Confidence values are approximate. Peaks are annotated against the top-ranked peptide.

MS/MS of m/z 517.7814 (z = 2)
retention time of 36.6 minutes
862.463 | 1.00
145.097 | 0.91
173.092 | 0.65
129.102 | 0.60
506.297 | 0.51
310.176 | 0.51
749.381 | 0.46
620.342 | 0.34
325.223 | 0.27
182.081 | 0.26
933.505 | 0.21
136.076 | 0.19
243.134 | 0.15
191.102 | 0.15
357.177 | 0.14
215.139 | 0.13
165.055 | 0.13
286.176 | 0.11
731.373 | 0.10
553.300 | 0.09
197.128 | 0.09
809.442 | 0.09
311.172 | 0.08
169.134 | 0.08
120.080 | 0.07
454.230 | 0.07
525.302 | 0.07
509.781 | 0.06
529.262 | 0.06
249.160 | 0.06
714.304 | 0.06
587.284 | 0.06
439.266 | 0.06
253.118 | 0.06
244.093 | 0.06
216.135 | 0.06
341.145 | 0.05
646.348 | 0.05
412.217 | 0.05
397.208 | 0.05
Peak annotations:
* 182.081 = y1 +Y
* 310.176 = y2 +K
* 506.297 = y4 +PV
* 620.342 = y5 +N
* 749.381 = y6 +E
* 862.463 = y7 +L
* 933.505 = y8 +A
* 173.092 = b2 +TA
* 286.176 = b3 +L
* 529.262 = b5 +EN
* 731.373 = y6-18
* 397.208 = b4-18
* 145.097 = a2
* 169.134 = internal PV-28
* 197.128 = internal PV
* 215.139 = internal LE-28
* 243.134 = internal LE
* 244.093 = internal EN
* 311.172 = internal NPV
* 325.223 = internal PVK
* 341.145 = internal ENP
* 357.177 = internal LEN
* 439.266 = internal NPVK
* 454.230 = internal LENP
* 136.076 = imm Y
Interpretation: TALENPVKY
Assignment confidence: 0.99
Modifications: none; Theoretical neutral mass: 1033.5444 Da; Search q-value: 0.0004; From protein: L-seryl-tRNA(Sec) kinase (PSTK, Q8IV42); Taxon: Homo sapiens; Measured neutral mass: 1033.548 Da

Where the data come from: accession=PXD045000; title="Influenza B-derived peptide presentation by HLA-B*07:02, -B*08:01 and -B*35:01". The sample is from Homo sapiens. Sample details: strain: C1R.B*35:01; material: B-lymphoblastoid cells; genotype: transfected with HLA-B*35:01; treatment: uninfected; extract: HLA class I peptides immunopurified with W6/32 antibody; fraction: pool 4. The peptides went into the measurement without being digested by a protease. MS/MS acquired on Q Exactive.